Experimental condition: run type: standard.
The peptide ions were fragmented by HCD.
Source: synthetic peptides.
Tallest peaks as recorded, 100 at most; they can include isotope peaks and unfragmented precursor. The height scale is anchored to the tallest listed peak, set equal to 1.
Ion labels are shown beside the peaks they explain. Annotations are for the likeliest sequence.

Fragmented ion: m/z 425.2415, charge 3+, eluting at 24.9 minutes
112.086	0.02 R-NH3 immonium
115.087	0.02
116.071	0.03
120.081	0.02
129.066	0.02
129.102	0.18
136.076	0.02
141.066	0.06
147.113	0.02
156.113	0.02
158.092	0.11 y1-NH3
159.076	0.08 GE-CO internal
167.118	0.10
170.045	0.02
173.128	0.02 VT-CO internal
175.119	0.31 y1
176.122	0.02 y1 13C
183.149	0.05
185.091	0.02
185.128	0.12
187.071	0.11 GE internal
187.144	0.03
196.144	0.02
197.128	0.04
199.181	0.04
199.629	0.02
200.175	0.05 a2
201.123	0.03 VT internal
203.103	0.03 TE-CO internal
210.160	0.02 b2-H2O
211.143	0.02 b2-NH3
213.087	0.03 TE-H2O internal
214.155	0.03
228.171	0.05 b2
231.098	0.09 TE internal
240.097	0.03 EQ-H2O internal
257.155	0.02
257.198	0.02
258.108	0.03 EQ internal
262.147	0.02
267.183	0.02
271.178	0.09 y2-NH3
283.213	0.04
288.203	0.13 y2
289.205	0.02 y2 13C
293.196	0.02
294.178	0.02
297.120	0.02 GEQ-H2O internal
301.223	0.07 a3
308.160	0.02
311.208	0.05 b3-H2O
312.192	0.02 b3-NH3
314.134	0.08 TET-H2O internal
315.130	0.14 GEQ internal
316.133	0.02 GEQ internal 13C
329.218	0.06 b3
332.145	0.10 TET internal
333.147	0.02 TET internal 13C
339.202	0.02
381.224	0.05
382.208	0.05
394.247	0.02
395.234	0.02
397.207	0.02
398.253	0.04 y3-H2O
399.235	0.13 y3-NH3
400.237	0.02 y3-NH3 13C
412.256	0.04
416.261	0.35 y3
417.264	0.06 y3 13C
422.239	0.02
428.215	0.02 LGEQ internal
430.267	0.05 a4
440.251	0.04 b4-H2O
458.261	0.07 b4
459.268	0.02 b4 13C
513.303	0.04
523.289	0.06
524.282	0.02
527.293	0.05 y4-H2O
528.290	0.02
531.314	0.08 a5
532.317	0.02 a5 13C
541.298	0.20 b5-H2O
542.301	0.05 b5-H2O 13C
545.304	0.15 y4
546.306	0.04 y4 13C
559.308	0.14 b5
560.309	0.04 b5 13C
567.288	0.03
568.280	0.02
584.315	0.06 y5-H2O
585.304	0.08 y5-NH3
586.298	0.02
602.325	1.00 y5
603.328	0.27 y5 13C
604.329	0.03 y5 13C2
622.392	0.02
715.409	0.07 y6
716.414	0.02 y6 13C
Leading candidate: KVTETLGEQLR
Probability correct: 0.99
Other candidates: -
Modified residues: none
Calculated monoisotopic mass: 1272.7038 Da
Error: -0.9 ppm
Cleavages seen: 9 of 10